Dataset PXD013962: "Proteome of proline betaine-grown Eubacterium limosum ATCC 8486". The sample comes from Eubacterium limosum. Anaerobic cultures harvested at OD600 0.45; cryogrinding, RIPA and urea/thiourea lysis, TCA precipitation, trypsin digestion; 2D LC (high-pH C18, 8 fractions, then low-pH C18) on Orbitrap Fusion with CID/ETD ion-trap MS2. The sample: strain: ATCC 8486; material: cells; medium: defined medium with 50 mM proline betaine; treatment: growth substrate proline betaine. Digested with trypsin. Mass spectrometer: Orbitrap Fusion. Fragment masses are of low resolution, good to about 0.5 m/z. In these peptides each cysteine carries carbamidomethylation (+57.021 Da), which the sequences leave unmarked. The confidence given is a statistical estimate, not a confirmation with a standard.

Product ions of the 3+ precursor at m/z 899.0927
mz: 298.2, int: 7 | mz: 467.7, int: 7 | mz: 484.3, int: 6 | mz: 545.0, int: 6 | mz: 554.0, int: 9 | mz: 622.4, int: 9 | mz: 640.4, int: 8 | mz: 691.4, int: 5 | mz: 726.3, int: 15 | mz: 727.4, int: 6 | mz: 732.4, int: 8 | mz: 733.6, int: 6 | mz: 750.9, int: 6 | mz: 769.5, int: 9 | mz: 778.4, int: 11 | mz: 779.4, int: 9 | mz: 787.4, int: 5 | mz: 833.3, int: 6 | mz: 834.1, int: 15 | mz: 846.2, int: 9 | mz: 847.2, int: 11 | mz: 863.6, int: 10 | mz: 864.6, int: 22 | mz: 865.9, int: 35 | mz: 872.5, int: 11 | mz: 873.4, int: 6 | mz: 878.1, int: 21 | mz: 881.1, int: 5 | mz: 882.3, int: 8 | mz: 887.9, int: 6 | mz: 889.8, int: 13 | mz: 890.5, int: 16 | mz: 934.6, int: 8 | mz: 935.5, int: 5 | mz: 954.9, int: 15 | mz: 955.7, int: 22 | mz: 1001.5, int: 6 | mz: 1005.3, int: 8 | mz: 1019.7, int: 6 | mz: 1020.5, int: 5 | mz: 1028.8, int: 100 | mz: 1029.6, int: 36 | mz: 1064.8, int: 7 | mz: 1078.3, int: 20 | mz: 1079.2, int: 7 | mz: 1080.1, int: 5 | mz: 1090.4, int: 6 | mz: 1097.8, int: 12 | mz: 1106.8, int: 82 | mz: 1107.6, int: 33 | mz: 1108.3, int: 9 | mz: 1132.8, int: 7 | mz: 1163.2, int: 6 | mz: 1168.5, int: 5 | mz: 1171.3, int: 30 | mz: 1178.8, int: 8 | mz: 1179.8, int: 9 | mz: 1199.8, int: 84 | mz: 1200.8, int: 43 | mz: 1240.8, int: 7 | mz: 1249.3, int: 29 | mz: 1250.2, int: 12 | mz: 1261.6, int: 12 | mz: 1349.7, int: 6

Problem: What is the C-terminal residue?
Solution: Arginine [R].

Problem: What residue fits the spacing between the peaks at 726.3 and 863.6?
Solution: Between the peaks lies a gap of 137.3, matching histidine (H), for which the residue mass is 137.1.

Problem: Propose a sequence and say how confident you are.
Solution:
1) TPVGEGVFIENFGLEGDAHGGNWHR (prob. 99%)

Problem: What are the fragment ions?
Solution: b(3) at 298.2, b(5) at 484.3, y(10)^2 at 554.0, b(7)-18 at 622.4, b(7) at 640.4, y(6) at 726.3, y(6) 13C at 727.4, b(8)-18 at 769.5, b(8) at 787.4, y(15)^2 at 834.1, y(7) at 863.6, y(24)^3 at 865.9, b(17)-18^2 or a(9) at 872.5, y(8) at 934.6, y(8) 13C at 935.5, y(17)^2 at 954.9, b(20)-18^2 at 1005.3, y(18)-18^2 at 1019.7, y(18)^2 at 1028.8, y(19)^2 at 1078.3, y(20)-18^2 at 1097.8, y(20)^2 or y(10) at 1106.8, y(21)^2 at 1171.3, y(22)^2 at 1199.8, y(23)^2 at 1249.3

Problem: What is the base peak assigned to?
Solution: m/z 1028.8, ion y(18)^2, the last 18 residues (FIENFGLEGDAHGGNWHR), charge 2+.

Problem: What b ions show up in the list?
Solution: b3, b5, b7 and b8.